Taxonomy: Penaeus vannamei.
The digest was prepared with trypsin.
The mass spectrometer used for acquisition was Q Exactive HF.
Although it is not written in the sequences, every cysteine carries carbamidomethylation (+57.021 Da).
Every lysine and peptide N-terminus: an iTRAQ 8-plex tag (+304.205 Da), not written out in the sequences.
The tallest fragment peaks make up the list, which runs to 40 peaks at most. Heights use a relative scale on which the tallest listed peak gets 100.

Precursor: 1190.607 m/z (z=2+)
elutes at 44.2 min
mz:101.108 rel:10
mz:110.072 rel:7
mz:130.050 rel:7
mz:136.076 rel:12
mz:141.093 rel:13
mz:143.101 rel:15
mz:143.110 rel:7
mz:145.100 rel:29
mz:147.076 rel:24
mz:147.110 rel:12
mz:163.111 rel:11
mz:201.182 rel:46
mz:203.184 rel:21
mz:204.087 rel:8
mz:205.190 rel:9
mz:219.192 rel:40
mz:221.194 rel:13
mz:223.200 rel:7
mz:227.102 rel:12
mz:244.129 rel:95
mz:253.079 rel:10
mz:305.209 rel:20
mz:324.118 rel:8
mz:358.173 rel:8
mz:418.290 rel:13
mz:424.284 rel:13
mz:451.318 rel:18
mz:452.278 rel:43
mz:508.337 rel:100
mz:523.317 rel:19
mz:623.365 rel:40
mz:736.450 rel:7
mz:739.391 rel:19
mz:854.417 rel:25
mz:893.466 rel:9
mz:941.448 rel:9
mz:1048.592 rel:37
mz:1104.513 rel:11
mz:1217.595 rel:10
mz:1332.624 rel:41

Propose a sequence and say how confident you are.
1. FATDDSYLDPTNLN[Deamidated]GK [0.99]

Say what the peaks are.
508.34: y2, 452.28: b1, 1332.62: b9, 623.37: y3, 1048.59: y7, 854.42: b5, 739.39: b4, 523.32: b2, 451.32: y1, 424.28: a1, 136.08: imm. Y, 1104.51: b7, 1217.60: b8, 941.45: b6, 736.45: y4

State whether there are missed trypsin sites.
Missed sites: 0.

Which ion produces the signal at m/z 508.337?
Assignment for m/z 508.337: y2, i.e. the last 2 residues (GK), charge 1+.